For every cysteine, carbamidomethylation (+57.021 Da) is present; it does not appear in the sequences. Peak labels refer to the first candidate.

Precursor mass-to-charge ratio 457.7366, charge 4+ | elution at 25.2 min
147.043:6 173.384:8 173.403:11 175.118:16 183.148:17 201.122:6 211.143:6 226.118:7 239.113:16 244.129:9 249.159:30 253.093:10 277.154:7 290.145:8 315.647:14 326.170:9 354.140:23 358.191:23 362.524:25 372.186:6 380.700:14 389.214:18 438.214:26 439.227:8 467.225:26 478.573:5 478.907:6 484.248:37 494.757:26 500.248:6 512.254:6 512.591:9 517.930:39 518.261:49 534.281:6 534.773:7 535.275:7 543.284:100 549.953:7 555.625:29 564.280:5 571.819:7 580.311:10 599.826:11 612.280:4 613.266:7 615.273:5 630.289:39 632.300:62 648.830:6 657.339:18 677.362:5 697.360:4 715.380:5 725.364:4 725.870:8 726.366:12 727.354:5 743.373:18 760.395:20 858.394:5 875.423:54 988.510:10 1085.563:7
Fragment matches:
175.118 → y1
290.145 → y2
389.214 → y3
518.261 → y4
632.300 → y5
760.395 → y6
380.700 → y6(2+)
875.423 → y7
438.214 → y7(2+)
988.510 → y8
494.757 → y8(2+)
1085.563 → y9
543.284 → y9(2+)
362.524 → y9(3+)
599.826 → y10(2+)
657.339 → y11(2+)
725.870 → y12(2+)
484.248 → y12(3+)
517.930 → y13(3+)
555.625 → y14(3+)
277.154 → b2
630.289 → b5
315.647 → b5(2+)
743.373 → b6
372.186 → b6(2+)
534.773 → b9(2+)
500.248 → y4-H2O
615.273 → y5-NH3
858.394 → y7-NH3
534.281 → y9-H2O(2+)
648.830 → y11-NH3(2+)
612.280 → b5-H2O
725.364 → b6-H2O
249.159 → a2
715.380 → a6
183.148 → int(LP-CO)
211.143 → int(LP)
239.113 → int(TH)
244.129 → int(DK)
253.093 → int(HD)
326.170 → int(DLP)
354.140 → int(THD)
467.225 → int(LTHD)
535.275 → b9(2+) isotope
726.366 → y12(2+) isotope
Assignment: YLTHDLPIDKNEVDR [99%]
Molecular formula: C80H126N22O27 | Precursor error: +0.6 ppm | Bond coverage: 14 of 14 | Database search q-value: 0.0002 | Protein match: AAA ATPase forming ring-shaped complexes (mpa, A0A0D8FXC0) | Location: 424-438 | Organism: Ferrimicrobium acidiphilum | Measured neutral mass: 1826.917 Da

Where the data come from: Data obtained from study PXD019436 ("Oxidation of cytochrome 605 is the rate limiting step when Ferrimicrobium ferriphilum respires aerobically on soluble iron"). The origin of the sample is Ferrimicrobium acidiphilum DSM 19497. Recorded for this sample: run type: fraction series; strain: DSM 19497; material: cells; fraction: basic reverse phase fraction 07. Enzymatic digestion was performed using trypsin. Instrument: Orbitrap Fusion; fragmentation: HCD.